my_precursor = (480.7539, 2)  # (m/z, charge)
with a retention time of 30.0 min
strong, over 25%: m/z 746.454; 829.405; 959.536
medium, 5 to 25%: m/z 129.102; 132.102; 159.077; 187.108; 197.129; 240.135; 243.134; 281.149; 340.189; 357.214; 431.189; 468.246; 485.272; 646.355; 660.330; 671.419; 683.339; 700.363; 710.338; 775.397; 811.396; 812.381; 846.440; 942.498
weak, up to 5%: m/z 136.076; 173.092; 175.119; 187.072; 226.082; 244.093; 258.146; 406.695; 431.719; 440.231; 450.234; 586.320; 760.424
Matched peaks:
- 132.10: y1
- 258.15: b2
- 357.21: b3
- 485.27: b4
- 586.32: b5
- 700.36: b6
- 829.41: b7
- 243.13: y2-H2O
- 240.14: b2-H2O
- 340.19: b3-NH3
- 468.25: b4-NH3
- 683.34: b6-NH3
- 811.40: b7-H2O
- 812.38: b7-NH3
- 406.70: b7-NH3++
Sequence: KEVQTNEL
Assignment confidence: 0.98
Mods: none | Formula: C40H69N11O16 | Theoretical neutral mass: 959.4924 Da | Precursor error: +0.9 ppm | Explained intensity: 33% | Cleavages seen: 6 of 7 | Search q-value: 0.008 | From protein: Band 4.1-like protein 2 (EPB41L2, O43491) | Location: 195-202 | Organism: Homo sapiens | Residues whose order the peaks leave open: K1-E2

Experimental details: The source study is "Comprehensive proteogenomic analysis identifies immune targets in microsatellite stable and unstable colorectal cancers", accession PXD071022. Sample from Homo sapiens. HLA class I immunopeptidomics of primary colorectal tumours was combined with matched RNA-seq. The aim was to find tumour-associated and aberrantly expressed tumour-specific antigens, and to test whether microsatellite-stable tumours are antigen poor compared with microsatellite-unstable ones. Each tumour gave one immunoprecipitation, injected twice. The sample: material: primary tumor tissue (colon); clinical group: colorectal adenocarcinoma; extract: HLA class I peptides (W6/32 immunoprecipitation). Data were acquired on peptides that had not been treated with a protease. Instrument for these spectra: Orbitrap Ascend.